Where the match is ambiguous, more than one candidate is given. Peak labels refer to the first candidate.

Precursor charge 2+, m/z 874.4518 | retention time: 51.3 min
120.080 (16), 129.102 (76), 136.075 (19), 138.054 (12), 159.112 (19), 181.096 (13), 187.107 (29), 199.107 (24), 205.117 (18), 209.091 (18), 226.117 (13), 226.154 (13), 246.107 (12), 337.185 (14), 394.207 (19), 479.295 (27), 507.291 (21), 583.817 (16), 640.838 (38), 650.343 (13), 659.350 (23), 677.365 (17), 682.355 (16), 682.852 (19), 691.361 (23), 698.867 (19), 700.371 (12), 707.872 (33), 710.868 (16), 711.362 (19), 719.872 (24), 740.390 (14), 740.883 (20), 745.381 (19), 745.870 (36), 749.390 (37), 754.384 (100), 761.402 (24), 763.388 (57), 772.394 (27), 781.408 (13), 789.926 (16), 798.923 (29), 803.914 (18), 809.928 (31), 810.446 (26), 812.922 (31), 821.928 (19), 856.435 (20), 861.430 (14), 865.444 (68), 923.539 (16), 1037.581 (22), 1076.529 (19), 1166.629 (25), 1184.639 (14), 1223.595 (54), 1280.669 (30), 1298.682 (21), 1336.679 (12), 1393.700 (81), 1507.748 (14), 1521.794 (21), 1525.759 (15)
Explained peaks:
* 205.12 = y2 +VS
* 1076.53 = y10
* 1223.60 = y11 +F
* 1336.68 = y12 +I
* 1393.70 = y13 +G
* 1521.79 = y14 +K
* 761.40 = y14++
* 809.93 = y15++ +P
* 1184.64 = b10
* 1298.68 = b11 +N
* 700.37 = b12++ +T
* 772.39 = b14++ +GS
* 821.93 = b15++ +V
* 187.11 = y2-H2O
* 209.09 = b2-H2O
* 337.19 = b3-H2O
* 394.21 = b4-H2O
* 507.29 = b5-H2O
* 923.54 = b8-H2O
* 1037.58 = b9-H2O
* 1166.63 = b10-H2O
* 583.82 = b10-H2O++
* 1280.67 = b11-H2O
* 640.84 = b11-H2O++
* 691.36 = b12-H2O++
* 719.87 = b13-H2O++
* 1525.76 = b14-H2O
* 763.39 = b14-H2O++
* 812.92 = b15-H2O++
* 199.11 = a2
* 865.44 = parent-H2O++
* 226.15 = internal-PK
* 246.11 = internal-TGS
* 120.08 = imm. F
Match: EPKGIFRINENTGSVS (secure, 99%)
Modifications: none
Theoretical neutral mass: 1746.8901 Da
Mass error: -0.6 ppm
Bond coverage: 11 of 15
Source protein: Cadherin-13 (CDH13, P55290)
Location: 183-198
Order taken from the database: R7-E10, G13-S14

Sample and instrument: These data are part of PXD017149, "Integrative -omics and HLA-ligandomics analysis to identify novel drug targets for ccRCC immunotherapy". Organism(s): Homo sapiens. The peptides went into the measurement without being digested by a protease. The fragmentation method was HCD, and the measurements were made on LTQ Orbitrap.